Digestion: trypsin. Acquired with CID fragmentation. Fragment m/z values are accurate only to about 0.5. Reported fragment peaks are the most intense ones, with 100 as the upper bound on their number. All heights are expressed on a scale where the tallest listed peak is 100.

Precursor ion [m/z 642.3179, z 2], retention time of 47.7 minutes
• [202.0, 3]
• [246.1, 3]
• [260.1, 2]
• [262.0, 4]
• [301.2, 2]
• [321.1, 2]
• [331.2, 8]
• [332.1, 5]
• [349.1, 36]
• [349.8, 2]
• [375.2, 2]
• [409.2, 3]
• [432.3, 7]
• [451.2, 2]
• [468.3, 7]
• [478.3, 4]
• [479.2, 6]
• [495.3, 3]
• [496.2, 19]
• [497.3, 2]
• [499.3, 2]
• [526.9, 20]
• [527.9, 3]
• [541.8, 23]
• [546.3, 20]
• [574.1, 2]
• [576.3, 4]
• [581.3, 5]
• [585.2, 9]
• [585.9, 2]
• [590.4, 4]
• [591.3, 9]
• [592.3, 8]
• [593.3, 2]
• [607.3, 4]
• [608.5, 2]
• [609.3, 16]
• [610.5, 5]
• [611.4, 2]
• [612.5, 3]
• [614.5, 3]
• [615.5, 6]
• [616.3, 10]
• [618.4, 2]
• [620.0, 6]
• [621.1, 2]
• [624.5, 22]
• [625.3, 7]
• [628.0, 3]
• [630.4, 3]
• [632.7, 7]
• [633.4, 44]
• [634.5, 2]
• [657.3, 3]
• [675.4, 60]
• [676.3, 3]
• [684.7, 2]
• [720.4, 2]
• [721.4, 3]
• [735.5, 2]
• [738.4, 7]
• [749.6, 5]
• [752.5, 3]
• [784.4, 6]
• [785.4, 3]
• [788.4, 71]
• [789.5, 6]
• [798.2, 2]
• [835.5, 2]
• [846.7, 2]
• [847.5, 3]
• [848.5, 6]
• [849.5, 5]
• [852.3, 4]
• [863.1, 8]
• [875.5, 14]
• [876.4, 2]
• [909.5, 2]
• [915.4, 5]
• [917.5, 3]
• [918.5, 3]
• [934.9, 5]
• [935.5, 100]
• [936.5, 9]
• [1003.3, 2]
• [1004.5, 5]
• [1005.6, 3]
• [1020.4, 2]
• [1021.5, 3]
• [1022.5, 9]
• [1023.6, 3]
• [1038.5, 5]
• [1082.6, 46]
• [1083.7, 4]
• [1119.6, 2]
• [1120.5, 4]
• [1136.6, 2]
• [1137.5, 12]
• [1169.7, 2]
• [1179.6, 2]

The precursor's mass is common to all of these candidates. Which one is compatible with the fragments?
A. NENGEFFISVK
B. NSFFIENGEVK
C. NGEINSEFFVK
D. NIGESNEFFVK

Answer: B

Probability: 0.99
Peaks accounted for: 202.0 b2, 246.1 y2, 321.1 a3, 331.2 b3-H2O, 349.1 b3, 375.2 y3, 432.3 y4, 478.3 b4-H2O, 479.2 b4-NH3, 496.2 b4, 497.3 b4 M+1, 541.8 y9²⁺, 546.3 y5, 581.3 a5, 585.2 y10²⁺, 591.3 b5-H2O, 609.3 b5, 610.5 b5 M+1, 633.4 p-H2O²⁺, 657.3 y6-H2O, 675.4 y6, 676.3 y6 M+1, 720.4 b6-H2O, 721.4 b6-NH3, 738.4 b6, 788.4 y7, 789.5 y7 M+1, 835.5 b7-NH3, 852.3 b7, 909.5 b8, 917.5 y8-H2O, 918.5 y8-NH3, 935.5 y8, 936.5 y8 M+1, 1020.4 b9-H2O, 1021.5 b9-NH3, 1038.5 b9, 1082.6 y9, 1083.7 y9 M+1, 1119.6 b10-H2O, 1120.5 b10-NH3, 1137.5 b10